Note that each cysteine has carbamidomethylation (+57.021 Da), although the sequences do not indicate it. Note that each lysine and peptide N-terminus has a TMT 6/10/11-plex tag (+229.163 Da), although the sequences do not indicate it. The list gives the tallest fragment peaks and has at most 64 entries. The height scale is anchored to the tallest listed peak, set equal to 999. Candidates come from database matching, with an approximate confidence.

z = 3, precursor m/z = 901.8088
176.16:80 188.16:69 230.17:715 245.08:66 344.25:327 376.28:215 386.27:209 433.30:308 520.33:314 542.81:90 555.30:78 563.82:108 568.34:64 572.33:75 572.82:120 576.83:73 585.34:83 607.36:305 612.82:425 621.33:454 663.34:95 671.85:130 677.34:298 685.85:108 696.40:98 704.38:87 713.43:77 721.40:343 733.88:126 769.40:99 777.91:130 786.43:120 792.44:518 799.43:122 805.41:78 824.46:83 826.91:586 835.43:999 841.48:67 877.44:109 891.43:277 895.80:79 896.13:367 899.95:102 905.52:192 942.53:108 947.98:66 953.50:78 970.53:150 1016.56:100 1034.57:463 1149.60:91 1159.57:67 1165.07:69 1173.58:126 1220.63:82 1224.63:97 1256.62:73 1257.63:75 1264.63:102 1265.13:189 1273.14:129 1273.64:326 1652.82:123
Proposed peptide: RQAQQERDELADEIANSSGK 99%
PTMs: only the fixed ones | Monoisotopic mass: 2702.3989 Da | Explained intensity: 78% | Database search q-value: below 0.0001 | Species: Homo sapiens | Observed mass: 2702.405 Da | Order taken from the database: Q2-Q4
Matched peaks: 230.17 = tag ion, 245.08 = int. DE, 376.28 = y1, 386.27 = b1, 433.30 = y2, 520.33 = y3, 555.30 = b7-NH3²⁺, 563.82 = b7²⁺, 568.34 = b3-NH3, 607.36 = y4, 612.82 = b8-NH3²⁺, 621.33 = b8²⁺, 677.34 = b9-NH3²⁺, 685.85 = b9²⁺, 696.40 = b4-NH3, 704.38 = y5-NH3, 713.43 = b4, 721.40 = y5, 733.88 = b10-NH3²⁺, 769.40 = b11-NH3²⁺, 777.91 = b11²⁺, 792.44 = y6, 824.46 = b5-NH3, 826.91 = b12-NH3²⁺, 835.43 = b12²⁺, 841.48 = b5, 891.43 = b13-NH3²⁺, 895.80 = p-H2O³⁺, 896.13 = p-NH3³⁺, 899.95 = b13²⁺, 905.52 = y7, 942.53 = a6, 947.98 = b14-NH3²⁺, 953.50 = b6-NH3, 970.53 = b6, 1016.56 = y8-H2O, 1034.57 = y8, 1149.60 = y9, 1159.57 = y19²⁺, 1220.63 = y10, 1224.63 = b8-NH3, 1652.82 = b12-NH3

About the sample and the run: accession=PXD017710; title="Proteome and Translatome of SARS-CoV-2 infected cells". Organism(s): Homo sapiens. Conditions of this sample: run type: fraction series; material: cells; fraction: 2. Protease: trypsin. Spectra from Q Exactive HF, fragmentation method HCD.